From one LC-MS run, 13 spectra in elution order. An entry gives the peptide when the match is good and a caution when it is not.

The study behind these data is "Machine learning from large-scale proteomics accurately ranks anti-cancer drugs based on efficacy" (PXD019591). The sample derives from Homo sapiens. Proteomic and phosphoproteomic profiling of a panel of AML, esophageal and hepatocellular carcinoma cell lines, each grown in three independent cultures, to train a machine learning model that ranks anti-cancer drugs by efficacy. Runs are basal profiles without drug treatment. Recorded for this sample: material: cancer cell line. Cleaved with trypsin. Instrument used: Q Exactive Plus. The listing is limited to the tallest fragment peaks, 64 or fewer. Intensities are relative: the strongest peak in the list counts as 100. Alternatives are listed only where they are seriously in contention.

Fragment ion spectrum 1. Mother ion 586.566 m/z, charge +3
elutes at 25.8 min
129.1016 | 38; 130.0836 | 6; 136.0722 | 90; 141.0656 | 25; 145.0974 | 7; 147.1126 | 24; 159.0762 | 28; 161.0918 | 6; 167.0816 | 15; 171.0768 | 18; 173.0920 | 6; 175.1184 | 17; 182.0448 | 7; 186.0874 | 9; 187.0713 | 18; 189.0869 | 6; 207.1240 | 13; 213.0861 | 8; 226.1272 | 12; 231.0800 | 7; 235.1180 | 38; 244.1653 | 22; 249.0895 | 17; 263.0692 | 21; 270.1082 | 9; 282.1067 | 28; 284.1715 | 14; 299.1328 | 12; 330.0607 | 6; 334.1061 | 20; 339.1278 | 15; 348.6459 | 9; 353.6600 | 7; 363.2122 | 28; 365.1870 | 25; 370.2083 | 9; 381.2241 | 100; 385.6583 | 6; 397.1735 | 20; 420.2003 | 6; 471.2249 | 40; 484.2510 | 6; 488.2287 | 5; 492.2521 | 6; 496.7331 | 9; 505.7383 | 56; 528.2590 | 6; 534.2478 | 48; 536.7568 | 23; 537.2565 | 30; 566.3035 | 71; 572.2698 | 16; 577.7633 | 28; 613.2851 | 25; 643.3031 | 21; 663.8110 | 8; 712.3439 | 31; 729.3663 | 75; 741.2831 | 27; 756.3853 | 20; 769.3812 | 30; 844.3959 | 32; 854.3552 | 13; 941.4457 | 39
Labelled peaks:
y1: 147.1126
y2: 284.1715
y3: 381.2241
y5: 566.3035
y6: 729.3663
y6^2: 365.1870
y7: 844.3959
y8: 941.4457
y8^2: 471.2249
b2: 187.0713
b3: 334.1061
y1-H2O: 129.1016
y3-H2O: 363.2122
y4-NH3: 492.2521
y6-NH3: 712.3439
y9-H3PO4^2: 505.7383
y10-H3PO4^2: 534.2478
y11-H3PO4^2: 577.7633
y12-H3PO4^2: 613.2851
y13-H3PO4^2: 663.8110
b3-CH4SO: 270.1082
a2: 159.0762
internal-TA-CO: 145.0974
internal-TA: 173.0920
internal-GQ: 186.0874
internal-PH-CO: 207.1240
internal-PD: 213.0861
internal-M[Oxidation]T-H2O: 231.0800
internal-PH: 235.1180
internal-M[Oxidation]T: 249.0895
internal-DM[Oxidation]: 263.0692
internal-GQPH: 420.2003
Best candidate: ADM[Oxidation]TASGS[Phospho]PDYGQPHK
Conf.: high, 98%
Monoisotopic mass: 1756.6764 Da
Matched intensity: 62%
Protein's organism: Homo sapiens

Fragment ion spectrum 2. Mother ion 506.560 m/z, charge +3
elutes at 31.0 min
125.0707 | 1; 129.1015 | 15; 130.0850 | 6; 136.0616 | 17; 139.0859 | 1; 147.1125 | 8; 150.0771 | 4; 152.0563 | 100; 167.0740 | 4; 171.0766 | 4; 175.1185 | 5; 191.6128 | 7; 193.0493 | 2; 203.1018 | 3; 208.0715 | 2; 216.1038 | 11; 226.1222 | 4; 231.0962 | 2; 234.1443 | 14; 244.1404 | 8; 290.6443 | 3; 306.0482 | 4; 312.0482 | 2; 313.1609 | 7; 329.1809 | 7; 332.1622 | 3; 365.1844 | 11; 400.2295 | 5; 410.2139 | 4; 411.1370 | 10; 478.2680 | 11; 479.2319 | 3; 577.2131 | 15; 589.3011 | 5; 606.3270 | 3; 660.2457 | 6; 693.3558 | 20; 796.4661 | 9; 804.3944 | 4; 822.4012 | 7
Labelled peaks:
y1: 147.1125
y2: 234.1443
y3: 365.1844
y4: 478.2680
y5: 606.3270
y6: 693.3558
y7: 822.4012
b2: 244.1404
b3: 411.1370
y1-H2O: 129.1015
y1-NH3: 130.0850
y5-NH3: 589.3011
y7-H2O: 804.3944
b3-H3PO4: 313.1609
b4-H3PO4: 410.2139
b5-H2O: 577.2131
internal-SQL: 329.1809
internal-LMS: 332.1622
Best candidate: SRS[Phospho]PSTESQLMSK
Conf.: fairly high, 95%
Monoisotopic mass: 1516.6593 Da
Matched intensity: 44%
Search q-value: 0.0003
Protein's organism: Homo sapiens

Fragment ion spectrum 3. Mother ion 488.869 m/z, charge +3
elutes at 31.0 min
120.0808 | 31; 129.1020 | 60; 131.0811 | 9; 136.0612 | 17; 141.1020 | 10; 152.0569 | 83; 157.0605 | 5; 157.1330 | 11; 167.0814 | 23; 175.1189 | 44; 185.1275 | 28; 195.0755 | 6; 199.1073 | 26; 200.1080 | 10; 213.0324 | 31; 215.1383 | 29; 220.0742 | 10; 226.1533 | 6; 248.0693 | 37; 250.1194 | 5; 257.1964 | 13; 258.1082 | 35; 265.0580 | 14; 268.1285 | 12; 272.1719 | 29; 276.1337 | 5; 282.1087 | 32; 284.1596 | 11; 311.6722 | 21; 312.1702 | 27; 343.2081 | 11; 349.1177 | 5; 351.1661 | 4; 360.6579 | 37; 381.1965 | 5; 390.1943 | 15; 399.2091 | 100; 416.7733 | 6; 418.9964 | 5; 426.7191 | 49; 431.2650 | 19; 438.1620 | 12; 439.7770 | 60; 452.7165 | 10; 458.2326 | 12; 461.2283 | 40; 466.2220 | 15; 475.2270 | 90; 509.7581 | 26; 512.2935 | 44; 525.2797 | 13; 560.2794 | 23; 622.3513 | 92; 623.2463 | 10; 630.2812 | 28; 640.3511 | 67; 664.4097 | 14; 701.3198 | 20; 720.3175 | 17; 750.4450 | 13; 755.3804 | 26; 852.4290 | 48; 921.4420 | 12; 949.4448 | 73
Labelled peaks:
y1: 175.1189
y3: 399.2091
y3^2: 200.1080
y4: 512.2935
y5: 640.3511
y6: 755.3804
y7: 852.4290
y7^2: 426.7191
b2: 248.0693
b3: 349.1177
y3-H2O: 381.1965
y5-H2O^2: 311.6722
y8-H3PO4^2: 461.2283
y9-H3PO4^2: 509.7581
y10-H3PO4^2: 560.2794
a2: 220.0742
internal-TP: 199.1073
internal-PS[Phospho]: 265.0580
Best candidate: SC[Carbamidomethyl]TPS[Phospho]PDQISHR
Conf.: high, 99%
Monoisotopic mass: 1463.5864 Da
Matched intensity: 35%
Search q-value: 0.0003
Protein's organism: Homo sapiens

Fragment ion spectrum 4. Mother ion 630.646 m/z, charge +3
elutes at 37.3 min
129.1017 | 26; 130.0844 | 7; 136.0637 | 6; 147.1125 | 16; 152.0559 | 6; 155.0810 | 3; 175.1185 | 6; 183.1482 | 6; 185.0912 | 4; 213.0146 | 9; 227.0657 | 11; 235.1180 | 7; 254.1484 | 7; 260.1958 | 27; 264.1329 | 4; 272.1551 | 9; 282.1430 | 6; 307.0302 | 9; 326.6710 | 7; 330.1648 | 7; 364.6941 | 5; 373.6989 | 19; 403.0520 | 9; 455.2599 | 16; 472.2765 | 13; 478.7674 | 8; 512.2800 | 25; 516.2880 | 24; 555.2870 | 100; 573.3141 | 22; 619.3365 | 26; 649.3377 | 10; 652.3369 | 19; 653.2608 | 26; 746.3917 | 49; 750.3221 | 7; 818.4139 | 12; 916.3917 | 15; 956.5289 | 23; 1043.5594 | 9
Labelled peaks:
y1: 147.1125
y4: 455.2599
y5: 512.2800
y6: 649.3377
y7: 746.3917
y7^2: 373.6989
y9: 956.5289
y9^2: 478.7674
y10: 1043.5594
y12^2: 619.3365
b5: 653.2608
b6: 750.3221
y1-H2O: 129.1017
y1-NH3: 130.0844
b5-H3PO4: 555.2870
b6-H3PO4: 652.3369
b6-H3PO4^2: 326.6710
b8-H2O: 916.3917
internal-GP: 155.0810
internal-PS: 185.0912
internal-PH: 235.1180
internal-PPS-H2O: 264.1329
internal-PPS: 282.1430
Best candidate: RTLS[Phospho]DPPSPLPHGPPNK
Conf.: medium, 65%
Alternatives: RT[Phospho]LSDPPSPLPHGPPNK (very low, 35%)
Same sequence; the site is what is uncertain.
Protein's organism: Homo sapiens

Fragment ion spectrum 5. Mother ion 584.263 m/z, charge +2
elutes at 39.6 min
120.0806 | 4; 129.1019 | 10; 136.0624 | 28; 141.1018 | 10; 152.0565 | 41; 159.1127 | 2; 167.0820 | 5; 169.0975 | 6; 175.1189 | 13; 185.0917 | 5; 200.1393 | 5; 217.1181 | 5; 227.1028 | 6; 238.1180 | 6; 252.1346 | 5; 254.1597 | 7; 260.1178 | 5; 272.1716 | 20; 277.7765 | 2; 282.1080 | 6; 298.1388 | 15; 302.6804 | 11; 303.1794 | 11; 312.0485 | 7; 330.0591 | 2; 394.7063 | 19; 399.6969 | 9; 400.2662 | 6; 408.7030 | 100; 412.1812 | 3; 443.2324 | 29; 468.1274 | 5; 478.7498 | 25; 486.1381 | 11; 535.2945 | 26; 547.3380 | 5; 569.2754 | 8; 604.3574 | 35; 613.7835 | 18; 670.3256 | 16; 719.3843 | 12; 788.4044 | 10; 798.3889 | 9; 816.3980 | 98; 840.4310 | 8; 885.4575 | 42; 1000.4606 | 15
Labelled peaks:
y1: 175.1189
y2: 272.1716
y3: 400.2662
y4: 547.3380
y5: 604.3574
y5^2: 302.6804
y6: 719.3843
b2: 185.0917
y2-H2O: 254.1597
y7-H3PO4: 788.4044
y7-H3PO4^2: 394.7063
y8-H3PO4: 885.4575
y8-H3PO4^2: 443.2324
y9-H3PO4^2: 478.7498
b2-H2O: 167.0820
b8-H3PO4^2: 399.6969
F immonium: 120.0806
Best candidate: [Acetyl]-AAPS[Phospho]DGFKPR
Conf.: high, 99%
Monoisotopic mass: 1166.5121 Da
Matched intensity: 34%
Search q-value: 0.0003
Protein's organism: Homo sapiens

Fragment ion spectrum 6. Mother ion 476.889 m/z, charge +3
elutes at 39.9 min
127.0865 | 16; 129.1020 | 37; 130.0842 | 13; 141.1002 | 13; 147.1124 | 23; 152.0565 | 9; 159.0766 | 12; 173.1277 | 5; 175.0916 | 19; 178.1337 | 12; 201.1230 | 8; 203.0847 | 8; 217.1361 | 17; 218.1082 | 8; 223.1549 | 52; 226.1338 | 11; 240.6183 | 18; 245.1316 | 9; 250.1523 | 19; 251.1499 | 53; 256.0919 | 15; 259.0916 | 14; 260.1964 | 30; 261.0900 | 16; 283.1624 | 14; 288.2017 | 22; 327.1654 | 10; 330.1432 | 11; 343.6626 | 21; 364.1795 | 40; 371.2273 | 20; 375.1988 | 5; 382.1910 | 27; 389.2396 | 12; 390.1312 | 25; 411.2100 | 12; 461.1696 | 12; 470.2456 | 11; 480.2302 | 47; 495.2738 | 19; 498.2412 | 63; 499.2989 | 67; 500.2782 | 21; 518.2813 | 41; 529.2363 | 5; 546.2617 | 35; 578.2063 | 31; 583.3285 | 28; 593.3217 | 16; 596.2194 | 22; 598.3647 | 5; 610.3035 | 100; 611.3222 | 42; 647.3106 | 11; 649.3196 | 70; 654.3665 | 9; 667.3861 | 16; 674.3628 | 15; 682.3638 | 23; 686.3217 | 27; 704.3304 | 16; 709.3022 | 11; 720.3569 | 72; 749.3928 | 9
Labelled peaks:
y1: 147.1124
y2: 260.1964
y3: 389.2396
y4: 518.2813
y5: 649.3196
y6: 720.3569
b5: 596.2194
b6: 709.3022
y1-H2O: 129.1020
y1-NH3: 130.0842
y3-H2O: 371.2273
b4-H3PO4: 411.2100
b5-H3PO4: 498.2412
b5-H2O: 578.2063
b6-H3PO4: 611.3222
b7-H3PO4: 682.3638
internal-MEE: 390.1312
internal-AMEE: 461.1696
Best candidate: S[Phospho]RQGSLAMEELK
Conf.: high, 98%
Monoisotopic mass: 1427.6480 Da
Matched intensity: 37%
Protein's organism: Homo sapiens
Apparently also in the isolation window: HIMIDLGTGNNNK, 3+, precursor 476.24. Ions: b2 251.1499, y3 375.1988, b3 382.1910, b4 495.2738, y5 546.2617, b5 610.3035, y6 647.3106, y7 704.3304

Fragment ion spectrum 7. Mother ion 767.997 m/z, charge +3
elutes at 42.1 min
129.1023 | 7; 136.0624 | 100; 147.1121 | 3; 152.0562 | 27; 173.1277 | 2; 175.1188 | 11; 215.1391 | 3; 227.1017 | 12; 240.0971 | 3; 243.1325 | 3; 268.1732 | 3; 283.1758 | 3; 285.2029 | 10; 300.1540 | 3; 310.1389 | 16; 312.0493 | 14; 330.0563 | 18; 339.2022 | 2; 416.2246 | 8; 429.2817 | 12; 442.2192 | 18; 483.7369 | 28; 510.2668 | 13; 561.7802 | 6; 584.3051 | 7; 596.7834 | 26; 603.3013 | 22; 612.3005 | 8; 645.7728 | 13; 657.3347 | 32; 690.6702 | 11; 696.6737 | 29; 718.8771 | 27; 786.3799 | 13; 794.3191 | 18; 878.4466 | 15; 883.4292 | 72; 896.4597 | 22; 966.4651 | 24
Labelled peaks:
y1: 175.1188
y4: 510.2668
y5: 657.3347
y6: 786.3799
y7: 883.4292
y7^2: 442.2192
y10^2: 645.7728
b2: 285.2029
y8-H3PO4: 966.4651
y8-H3PO4^2: 483.7369
y10-H3PO4^2: 596.7834
b2-NH3: 268.1732
Best candidate: KRPTSTSSS[Phospho]PET[Phospho]PEFSTFR
Conf.: low, 45%
Alternatives: KRPTS[Phospho]TSSSPET[Phospho]PEFSTFR (very low, 10%); KRPTSTS[Phospho]SSPET[Phospho]PEFSTFR (very low, 10%); KRPT[Phospho]STSSSPET[Phospho]PEFSTFR (very low, 5%)
Same sequence; the site is what is uncertain.

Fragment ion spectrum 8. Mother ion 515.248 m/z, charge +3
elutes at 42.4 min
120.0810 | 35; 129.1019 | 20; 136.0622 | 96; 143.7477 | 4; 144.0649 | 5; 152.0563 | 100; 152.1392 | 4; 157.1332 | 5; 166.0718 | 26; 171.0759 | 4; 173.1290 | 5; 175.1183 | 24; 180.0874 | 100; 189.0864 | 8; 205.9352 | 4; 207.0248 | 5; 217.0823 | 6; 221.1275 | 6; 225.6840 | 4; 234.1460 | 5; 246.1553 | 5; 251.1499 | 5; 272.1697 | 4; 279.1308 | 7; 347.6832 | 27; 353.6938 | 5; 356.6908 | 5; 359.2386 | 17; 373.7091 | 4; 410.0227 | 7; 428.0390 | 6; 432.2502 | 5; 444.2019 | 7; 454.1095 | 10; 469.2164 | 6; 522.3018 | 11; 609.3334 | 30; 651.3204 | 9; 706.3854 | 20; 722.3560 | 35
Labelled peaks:
y1: 175.1183
y2: 246.1553
y3: 359.2386
y4: 522.3018
y5: 609.3334
y6: 706.3854
y6^2: 353.6938
b2: 217.0823
b4-H2O: 469.2164
a2: 189.0864
Best candidate: ESNRLS[Phospho]APSYLAR
Conf.: fairly high, 85%
Alternatives: ES[Phospho]NRLSAPSYLAR (very low, 15%)
Same sequence; the site is what is uncertain.
Monoisotopic mass: 1542.7192 Da
Matched intensity: 19%
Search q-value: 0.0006
Protein's organism: Homo sapiens

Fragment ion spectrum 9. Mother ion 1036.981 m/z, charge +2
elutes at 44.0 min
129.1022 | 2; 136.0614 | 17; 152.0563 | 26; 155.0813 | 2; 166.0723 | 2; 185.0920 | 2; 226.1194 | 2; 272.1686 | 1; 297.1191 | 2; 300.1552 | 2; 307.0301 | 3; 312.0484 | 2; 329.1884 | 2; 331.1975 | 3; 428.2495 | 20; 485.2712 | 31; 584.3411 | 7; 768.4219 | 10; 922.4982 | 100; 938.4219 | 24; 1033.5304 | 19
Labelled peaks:
y3: 331.1975
y4: 428.2495
y5: 485.2712
y6: 584.3411
y8: 768.4219
y10: 922.4982
y1-H2O: 129.1022
y11-NH3: 1033.5304
internal-PG: 155.0813
internal-PS: 185.0920
internal-QP: 226.1194
Best candidate: ALSGTS[Phospho]PDDVQPGPSVGPPSK
Conf.: medium, 75%
Alternatives: ALSGT[Phospho]SPDDVQPGPSVGPPSK (very low, 10%)
Same sequence; the site is what is uncertain.
Protein's organism: Homo sapiens

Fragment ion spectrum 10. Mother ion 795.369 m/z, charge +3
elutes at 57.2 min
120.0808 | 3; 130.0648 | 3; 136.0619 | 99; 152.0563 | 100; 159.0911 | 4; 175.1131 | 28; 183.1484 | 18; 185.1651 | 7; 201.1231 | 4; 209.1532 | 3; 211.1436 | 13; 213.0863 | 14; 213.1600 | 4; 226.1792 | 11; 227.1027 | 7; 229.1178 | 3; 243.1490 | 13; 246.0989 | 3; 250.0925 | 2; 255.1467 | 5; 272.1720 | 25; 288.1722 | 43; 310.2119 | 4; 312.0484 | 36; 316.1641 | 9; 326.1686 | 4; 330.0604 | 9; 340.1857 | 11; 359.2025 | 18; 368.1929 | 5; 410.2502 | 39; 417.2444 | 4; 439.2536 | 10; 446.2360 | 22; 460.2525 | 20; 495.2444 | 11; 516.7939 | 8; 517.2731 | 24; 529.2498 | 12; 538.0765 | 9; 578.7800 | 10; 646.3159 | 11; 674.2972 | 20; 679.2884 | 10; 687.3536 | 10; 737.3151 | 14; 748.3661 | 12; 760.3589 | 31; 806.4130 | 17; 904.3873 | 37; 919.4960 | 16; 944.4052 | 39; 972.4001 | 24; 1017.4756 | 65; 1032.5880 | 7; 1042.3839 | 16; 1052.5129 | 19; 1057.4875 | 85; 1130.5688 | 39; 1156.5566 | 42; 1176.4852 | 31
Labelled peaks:
y2: 272.1720
y3: 359.2025
y4: 446.2360
y5: 517.2731
y6: 646.3159
y7: 760.3589
y9: 1042.3839
b8: 904.3873
b9: 1017.4756
b10: 1130.5688
y2-NH3: 255.1467
y9-H3PO4: 944.4052
y10-H3PO4: 1057.4875
y10-H3PO4^2: 529.2498
y11-H3PO4: 1156.5566
y11-H3PO4^2: 578.7800
b4-H3PO4: 410.2502
b6-H2O: 674.2972
b8-H3PO4: 806.4130
b9-H3PO4: 919.4960
b9-H3PO4^2: 460.2525
b10-H3PO4: 1032.5880
b10-H3PO4^2: 516.7939
internal-IV-CO: 185.1651
internal-DI-CO: 201.1231
internal-PD: 213.0863
internal-IV: 213.1600
internal-DI: 229.1178
internal-PDI: 326.1686
internal-PDII: 439.2536
Best candidate: GRLT[Phospho]PSPDIIVLS[Phospho]DNEASSPR
Conf.: fairly high, 85%
Alternatives: GRLTPS[Phospho]PDIIVLS[Phospho]DNEASSPR (very low, 10%)
Same sequence; the site is what is uncertain.
Monoisotopic mass: 2383.0822 Da
Matched intensity: 54%
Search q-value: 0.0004
Protein's organism: Homo sapiens

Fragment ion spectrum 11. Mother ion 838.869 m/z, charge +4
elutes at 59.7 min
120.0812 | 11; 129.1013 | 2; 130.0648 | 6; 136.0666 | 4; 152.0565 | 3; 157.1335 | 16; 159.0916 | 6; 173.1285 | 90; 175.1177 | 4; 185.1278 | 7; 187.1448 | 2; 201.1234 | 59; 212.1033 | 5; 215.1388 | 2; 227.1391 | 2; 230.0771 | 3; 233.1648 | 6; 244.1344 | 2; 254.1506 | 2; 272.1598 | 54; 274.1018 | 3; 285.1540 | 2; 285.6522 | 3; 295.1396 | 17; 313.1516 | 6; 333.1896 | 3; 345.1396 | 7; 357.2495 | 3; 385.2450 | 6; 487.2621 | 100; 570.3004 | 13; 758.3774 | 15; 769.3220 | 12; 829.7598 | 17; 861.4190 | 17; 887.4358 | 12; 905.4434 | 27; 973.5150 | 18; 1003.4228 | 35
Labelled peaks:
y1: 175.1177
y3: 333.1896
y5: 487.2621
y5^2: 244.1344
y7: 769.3220
y9: 1003.4228
b2: 201.1234
b3: 272.1598
b4: 385.2450
y6-H3PO4: 570.3004
y6-H3PO4^2: 285.6522
y8-H3PO4: 758.3774
y9-H3PO4: 905.4434
b3-H2O: 254.1506
a2: 173.1285
a4: 357.2495
internal-AI-CO: 157.1335
internal-AI: 185.1278
internal-TL-CO: 187.1448
internal-PGG: 212.1033
internal-TL: 215.1388
internal-SDA: 274.1018
internal-PGGT: 313.1516
internal-SDAA: 345.1396
F immonium: 120.0812
Best candidate: TVAISDAAQLPHDYC[Carbamidomethyl]TT[Phospho]PGGTLFSTT[Phospho]PGGTR
Conf.: low, 45%
Alternatives: TVAIS[Phospho]DAAQLPHDYC[Carbamidomethyl]TTPGGTLFSTT[Phospho]PGGTR (very low, 20%); TVAISDAAQLPHDYC[Carbamidomethyl]T[Phospho]TPGGTLFSTT[Phospho]PGGTR (very low, 10%); TVAISDAAQLPHDY[Phospho]C[Carbamidomethyl]TTPGGTLFSTT[Phospho]PGGTR (very low, 10%)
Same sequence; the site is what is uncertain.
Protein's organism: Homo sapiens

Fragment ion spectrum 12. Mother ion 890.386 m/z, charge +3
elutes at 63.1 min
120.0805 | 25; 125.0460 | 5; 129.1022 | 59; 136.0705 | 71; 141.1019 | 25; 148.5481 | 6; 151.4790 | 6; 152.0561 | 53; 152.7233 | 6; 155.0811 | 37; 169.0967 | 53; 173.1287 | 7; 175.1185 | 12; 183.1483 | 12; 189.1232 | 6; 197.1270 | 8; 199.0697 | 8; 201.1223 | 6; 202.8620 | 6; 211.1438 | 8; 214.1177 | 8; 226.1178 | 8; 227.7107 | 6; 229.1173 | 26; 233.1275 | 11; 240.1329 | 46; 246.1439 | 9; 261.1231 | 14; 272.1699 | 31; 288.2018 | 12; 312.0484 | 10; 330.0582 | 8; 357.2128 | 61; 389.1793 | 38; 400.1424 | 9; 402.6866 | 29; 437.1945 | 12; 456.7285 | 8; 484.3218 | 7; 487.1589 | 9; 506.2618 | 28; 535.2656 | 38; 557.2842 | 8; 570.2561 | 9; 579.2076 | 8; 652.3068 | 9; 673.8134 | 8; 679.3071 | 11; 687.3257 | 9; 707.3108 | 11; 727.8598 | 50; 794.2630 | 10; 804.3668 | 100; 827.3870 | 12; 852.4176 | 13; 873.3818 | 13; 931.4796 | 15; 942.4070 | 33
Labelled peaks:
y1: 175.1185
y2: 288.2018
y4: 535.2656
y6: 707.3108
y7: 804.3668
y7^2: 402.6866
b8: 687.3257
y8-H3PO4: 873.3818
y8-H3PO4^2: 437.1945
b2-H2O: 199.0697
b5-H2O: 400.1424
b7-H2O: 570.2561
internal-LGVS: 357.2128
Best candidate: SESGGLGVSM[Oxidation]VEYVLSSS[Phospho]PGDSC[Carbamidomethyl]LR
Conf.: medium, 75%
Alternatives: SESGGLGVSM[Oxidation]VEYVLS[Phospho]SSPGDSC[Carbamidomethyl]LR (very low, 5%)
Same sequence; the site is what is uncertain.

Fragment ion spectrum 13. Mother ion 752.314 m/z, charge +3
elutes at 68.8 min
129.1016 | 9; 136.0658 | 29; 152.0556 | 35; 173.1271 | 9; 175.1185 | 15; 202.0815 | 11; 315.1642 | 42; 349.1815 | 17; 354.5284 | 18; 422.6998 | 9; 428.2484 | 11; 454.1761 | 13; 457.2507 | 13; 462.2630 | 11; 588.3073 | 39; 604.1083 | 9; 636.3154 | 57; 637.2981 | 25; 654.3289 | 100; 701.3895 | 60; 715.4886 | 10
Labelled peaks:
y1: 175.1185
y3: 349.1815
y4: 462.2630
b2: 202.0815
b3: 315.1642
b4: 428.2484
y6-H3PO4: 588.3073
y7-H3PO4: 701.3895
Best candidate: NSLLAGGDDDTMS[Phospho]VIS[Phospho]GISSR
Conf.: low, 55%
Alternatives: NSLLAGGDDDT[Phospho]MSVIS[Phospho]GISSR (very low, 30%)
Same sequence; the site is what is uncertain.
Protein's organism: Homo sapiens